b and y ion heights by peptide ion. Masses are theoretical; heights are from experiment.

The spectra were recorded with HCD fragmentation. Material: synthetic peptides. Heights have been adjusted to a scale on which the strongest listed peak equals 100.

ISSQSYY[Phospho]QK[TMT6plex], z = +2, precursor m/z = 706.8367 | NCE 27
201.123 20 b2
376.276 69 y1
416.214 25 b4
455.717 13 y4 2+
499.233 28 y5 2+
503.246 9 b5
504.334 36 y2
563.263 20 y6 2+
606.779 57 y7 2+
650.295 27 y8 2+
666.309 13 b6
747.364 76 y3
910.427 54 y4
997.459 100 y5

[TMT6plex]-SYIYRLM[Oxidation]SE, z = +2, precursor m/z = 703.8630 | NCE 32
148.060 14 y1
235.092 26 y2
317.202 42 b1
382.128 8 y3
456.761 61 b5 2+
480.266 39 b2
513.303 9 b6 2+
586.820 17 b7 2+
593.350 100 b3
630.336 21 b8 2+
756.413 41 b4
814.376 14 y6
927.460 17 y7
1090.524 27 y8

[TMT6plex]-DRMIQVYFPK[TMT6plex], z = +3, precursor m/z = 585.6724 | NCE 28
237.168 23 y2 2+
251.153 3 b2 2+
310.702 9 y3 2+
316.673 2 b3 2+
345.197 3 b1
373.215 4 b4 2+
376.276 15 y1
437.244 23 b5 2+
473.328 100 y2
486.779 29 b6 2+
568.310 92 b7 2+
620.397 31 y3
641.844 90 b8 2+
705.910 4 y9 2+
783.460 16 y4
873.481 3 b5
882.529 6 y5
972.550 5 b6
1135.613 6 b7
1282.682 5 b8

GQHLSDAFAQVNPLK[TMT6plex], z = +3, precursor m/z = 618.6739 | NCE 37
293.710 25 y3 2+
323.146 13 b3
350.731 2 y4 2+
355.167 2 b7 2+
376.276 55 y1
428.701 6 b8 2+
436.230 8 b4
464.220 5 b9 2+
489.360 26 y2
523.262 4 b5
586.413 100 y3
638.289 7 b6
700.456 39 y4
709.326 29 b7
799.524 8 y5
856.395 29 b8
927.432 18 b9
1055.490 14 b10
1154.559 2 b11

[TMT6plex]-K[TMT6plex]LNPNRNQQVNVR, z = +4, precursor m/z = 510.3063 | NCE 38
175.119 64 y1
274.187 7 y2
294.218 24 b1 2+
350.760 19 b2 2+
372.212 2 y6 2+
388.230 24 y3
394.589 17 b6 3+
407.781 100 b3 2+
432.603 6 b7 3+
456.308 3 b4 2+
475.289 15 b8 3+
487.299 34 y4
507.284 4 y8 2+
513.329 26 b5 2+
517.976 47 b9 3+
550.998 17 b10 3+
564.305 3 y9 2+
587.428 2 b1
589.013 64 b11 3+
591.380 3 b6 2+
612.831 41 y10 2+
615.357 21 y5
622.035 24 b12 3+
648.401 5 b7 2+
669.853 12 y11 2+
712.430 3 b8 2+
726.395 20 y12 2+
743.416 9 y6
776.460 7 b9 2+
814.555 3 b3
825.994 2 b10 2+
857.459 12 y7
883.015 10 b11 2+

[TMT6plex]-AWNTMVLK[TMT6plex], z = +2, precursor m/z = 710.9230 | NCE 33
301.207 100 b1
376.276 88 y1
487.287 48 b2
489.360 72 y2
588.428 50 y3
601.330 44 b3
719.469 45 y4
820.516 42 y5
833.418 59 b5
932.486 67 b6
934.559 53 y6
1045.570 44 b7
1120.639 63 y7

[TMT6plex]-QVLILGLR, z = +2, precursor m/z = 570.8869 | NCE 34
175.119 7 y1
358.229 4 b1
457.297 2 b2
458.309 1 y4
570.381 7 b3
571.393 100 y5
683.465 2 b4
684.477 1 y6
783.545 1 y7
796.549 1 b5
853.571 2 b6

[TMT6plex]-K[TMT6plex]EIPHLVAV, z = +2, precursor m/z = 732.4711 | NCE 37
189.123 1 y2
401.276 4 y4
463.807 16 b4 2+
532.337 100 b5 2+
587.428 2 b1
588.879 33 b6 2+
635.388 1 y6
638.413 12 b7 2+
673.932 3 b8 2+
716.471 9 b2
829.555 9 b3
1063.666 2 b5

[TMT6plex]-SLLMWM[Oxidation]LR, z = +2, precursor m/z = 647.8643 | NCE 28
175.119 100 y1
288.203 22 y2
317.202 51 b1
430.286 47 b2
435.238 12 y3
543.370 49 b3
621.318 20 y4
674.411 82 b4
752.358 22 y5
860.490 35 b5
865.442 13 y6
978.526 20 y7
1007.526 24 b6
1120.610 14 b7

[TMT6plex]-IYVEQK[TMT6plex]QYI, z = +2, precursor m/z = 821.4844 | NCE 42
132.102 1 y1
295.165 1 y2
343.254 100 b1
506.318 77 b2
605.386 36 b3
610.376 13 b6 2+
674.405 12 b7 2+
734.429 37 b4
755.937 2 b8 2+
780.482 17 y4
862.487 18 b5
908.540 9 y5
1037.583 11 y6
1136.651 5 y7
1299.715 9 y8

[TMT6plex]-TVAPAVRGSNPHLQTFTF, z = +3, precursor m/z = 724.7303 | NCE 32
166.086 12 y1
267.134 20 y2
331.218 5 b1
430.286 4 b2
462.795 5 b7 2+
501.323 12 b3
591.843 80 b10 2+
640.370 28 b11 2+
669.413 5 b5
708.899 100 b12 2+
765.441 58 b13 2+
829.470 25 b14 2+
879.994 8 b15 2+
953.528 8 b16 2+

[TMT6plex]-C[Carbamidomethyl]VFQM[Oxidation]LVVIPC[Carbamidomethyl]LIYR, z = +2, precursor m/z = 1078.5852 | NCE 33
175.119 27 y1
338.182 11 y2
390.201 68 b1
489.269 66 b2
636.338 42 b3
764.396 50 b4
821.434 100 y6
911.432 20 b5
934.518 37 y7
1024.516 22 b6
1033.586 46 y8
1123.584 21 b7
1132.655 32 y9
1222.653 18 b8
1245.739 28 y10
1335.737 25 b9
1520.833 12 y12

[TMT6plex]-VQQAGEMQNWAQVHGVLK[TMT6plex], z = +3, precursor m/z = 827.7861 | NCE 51
329.239 85 b1
376.276 68 y1
457.297 87 b2
489.360 41 y2
585.356 82 b3
588.428 12 y3
645.450 33 y4
656.393 49 b4
713.414 54 b5
782.509 8 y5
842.457 100 b6
973.497 16 b7
1101.556 6 b8
1215.599 8 b9